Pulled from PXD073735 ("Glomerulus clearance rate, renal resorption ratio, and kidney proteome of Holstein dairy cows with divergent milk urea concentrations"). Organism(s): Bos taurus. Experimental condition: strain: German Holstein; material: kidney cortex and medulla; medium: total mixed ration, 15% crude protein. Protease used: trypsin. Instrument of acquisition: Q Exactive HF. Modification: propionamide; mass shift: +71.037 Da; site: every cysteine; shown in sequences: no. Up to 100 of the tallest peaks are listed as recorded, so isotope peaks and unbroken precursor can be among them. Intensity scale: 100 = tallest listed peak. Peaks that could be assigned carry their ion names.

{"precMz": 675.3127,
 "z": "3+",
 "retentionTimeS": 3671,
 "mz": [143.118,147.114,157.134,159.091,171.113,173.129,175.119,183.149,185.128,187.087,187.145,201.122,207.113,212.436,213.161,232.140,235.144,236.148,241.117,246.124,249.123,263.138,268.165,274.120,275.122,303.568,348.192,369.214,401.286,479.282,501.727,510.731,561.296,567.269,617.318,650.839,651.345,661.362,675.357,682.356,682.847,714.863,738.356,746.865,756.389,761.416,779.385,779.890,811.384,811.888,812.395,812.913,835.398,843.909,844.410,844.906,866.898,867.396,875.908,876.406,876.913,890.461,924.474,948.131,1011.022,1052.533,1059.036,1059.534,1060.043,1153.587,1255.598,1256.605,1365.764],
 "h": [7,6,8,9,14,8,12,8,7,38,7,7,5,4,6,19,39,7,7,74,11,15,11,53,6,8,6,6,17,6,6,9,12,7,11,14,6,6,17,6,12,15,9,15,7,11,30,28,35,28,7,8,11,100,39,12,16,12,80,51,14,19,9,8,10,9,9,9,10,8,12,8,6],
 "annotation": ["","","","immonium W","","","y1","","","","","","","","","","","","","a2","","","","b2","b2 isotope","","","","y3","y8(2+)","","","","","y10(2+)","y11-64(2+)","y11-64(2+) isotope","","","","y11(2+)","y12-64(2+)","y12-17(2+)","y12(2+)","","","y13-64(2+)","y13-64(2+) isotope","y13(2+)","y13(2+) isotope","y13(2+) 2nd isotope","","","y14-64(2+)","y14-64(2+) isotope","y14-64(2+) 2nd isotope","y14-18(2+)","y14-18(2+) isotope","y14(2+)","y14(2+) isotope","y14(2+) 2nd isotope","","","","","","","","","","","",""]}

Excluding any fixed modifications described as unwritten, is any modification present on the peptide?
Yes. The peptide carries the following: oxidation on M7.

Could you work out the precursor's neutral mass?
2022.916 Da, found by subtracting 1.00728 from the m/z and multiplying the difference by 3.

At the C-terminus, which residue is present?
The residue is arginine (R).

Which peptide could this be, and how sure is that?
SWEEQMM(+15.99)EVGREDLIR
Match probability: 0.90
Close rivals: SWEEQM(+15.99)MEVGREDLIR (0.05)
Positional isomers that this scan does not fully resolve.

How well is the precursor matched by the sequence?
The expected m/z is 675.3119, making the error +1.2 ppm.